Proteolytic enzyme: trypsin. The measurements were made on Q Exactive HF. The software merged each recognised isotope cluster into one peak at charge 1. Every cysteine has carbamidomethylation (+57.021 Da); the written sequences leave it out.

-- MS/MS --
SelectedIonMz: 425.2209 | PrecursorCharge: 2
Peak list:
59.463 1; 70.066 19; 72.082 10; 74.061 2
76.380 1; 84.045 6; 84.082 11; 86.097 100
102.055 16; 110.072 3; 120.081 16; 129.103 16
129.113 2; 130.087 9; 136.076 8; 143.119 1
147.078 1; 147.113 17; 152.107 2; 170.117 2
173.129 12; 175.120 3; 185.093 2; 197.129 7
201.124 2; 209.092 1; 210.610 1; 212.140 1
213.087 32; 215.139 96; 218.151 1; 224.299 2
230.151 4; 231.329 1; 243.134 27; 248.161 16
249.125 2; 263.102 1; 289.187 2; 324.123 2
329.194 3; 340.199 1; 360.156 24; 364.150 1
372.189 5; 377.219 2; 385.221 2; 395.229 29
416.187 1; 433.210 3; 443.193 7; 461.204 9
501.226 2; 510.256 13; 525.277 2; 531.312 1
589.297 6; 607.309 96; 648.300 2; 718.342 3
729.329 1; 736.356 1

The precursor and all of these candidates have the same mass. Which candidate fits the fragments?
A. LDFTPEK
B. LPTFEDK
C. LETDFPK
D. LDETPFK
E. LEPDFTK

Option E: LEPDFTK. Counting the matched b and y ions gives 2 for A, 2 for B, 4 for C, 2 for D and 7 for E.

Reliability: secure, 99%
Annotated peaks: {"imm L/I": 86.097, "a2": 215.139, "y5": 607.309, "int. PD": 213.087, "y3": 395.229, "b2": 243.134, "int. PDF": 360.156, "imm P": 70.066, "y1": 147.113, "imm F": 120.081, "y2": 248.161, "imm E": 102.055, "y1-H2O": 129.103, "y4": 510.256, "imm K-NH3": 84.082, "int. PDFT": 461.204, "y1-NH3": 130.087, "imm E-H2O": 84.045, "y5-H2O": 589.297, "y2-H2O": 230.151, "y6-H2O": 718.342, "int. FT": 249.125, "y3-H2O": 377.219, "int. PD-CO": 185.093, "imm T": 74.061, "int. DF": 263.102, "y6": 736.356, "int. DFT": 364.150}